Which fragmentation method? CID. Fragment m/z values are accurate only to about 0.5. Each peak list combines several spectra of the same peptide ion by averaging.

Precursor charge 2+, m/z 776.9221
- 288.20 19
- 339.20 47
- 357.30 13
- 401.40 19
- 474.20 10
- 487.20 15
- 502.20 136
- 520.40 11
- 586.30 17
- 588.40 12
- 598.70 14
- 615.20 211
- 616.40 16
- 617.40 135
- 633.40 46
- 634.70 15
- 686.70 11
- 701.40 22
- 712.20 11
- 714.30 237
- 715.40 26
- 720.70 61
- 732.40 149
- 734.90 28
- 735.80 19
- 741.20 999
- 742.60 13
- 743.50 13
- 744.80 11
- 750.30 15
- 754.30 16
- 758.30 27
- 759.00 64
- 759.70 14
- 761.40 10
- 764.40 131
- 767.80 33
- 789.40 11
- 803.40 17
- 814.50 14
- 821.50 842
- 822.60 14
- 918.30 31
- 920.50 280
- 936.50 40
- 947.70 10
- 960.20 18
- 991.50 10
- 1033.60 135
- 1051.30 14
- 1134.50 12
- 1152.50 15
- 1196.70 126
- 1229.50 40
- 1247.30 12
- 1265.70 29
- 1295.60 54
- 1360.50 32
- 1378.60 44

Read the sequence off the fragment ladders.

The precursor at m/z 776.9221, charge 2+, has a neutral mass of 1551.830 Da.

The y ions, taken from the C-terminus, build up from water plus a proton (19.018):
y2 288.20: +269.18 = a mass that would fit L/I + R
y(n) 617.40: +329.20 = an open gap
y(n) 764.40: +147.00 = F
y(n) 821.50: +57.10 = G
y(n) 920.50: +99.00 = V
y(n) 1033.60: +113.10 = L/I
y(n) 1196.70: +163.10 = Y
y(n) 1295.60: +98.90 = V
Mass difference, last y ion to MH+: 257.24 = a mass that would fit A + W, or E + K/Q, or R + T

Take a proton (1.007) as the start and read the b series from the N-terminus:
b(n) 633.40: +632.39 = an open gap
b(n) 732.40: +99.00 = V
b(n) 789.40: +57.00 = G
b(n) 936.50: +147.10 = F
b(n) 1265.70: +329.20 = an open gap
b(n) 1378.60: +112.90 = L/I
Interval from the last b ion to the full peptide (MH+ less H2O): 156.23 = R

What the steps support is {257.24}VYLVGF{329.20}LR; they leave the rest open. L = Leu or Ile.

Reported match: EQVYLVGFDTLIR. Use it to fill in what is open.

- EQ: calculated 257.101, observed 257.24
- DTL: calculated 329.159, observed 329.20
Peptide mass: 1551.830 Da (calculated).

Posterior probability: 0.99
Peaks accounted for:
821.50	y7
920.50	y8
714.30	b6-H2O
615.20	b5-H2O
732.40	b6
502.20	b4-H2O
617.40	y5
1033.60	y9
764.40	y6
1196.70	y10
1295.60	y11
339.20	b3-H2O
633.40	b5
1378.60	b12
936.50	b8
767.80	precursor-H2O++
1265.70	b11
288.20	y2
822.60	y7 isotope
789.40	b7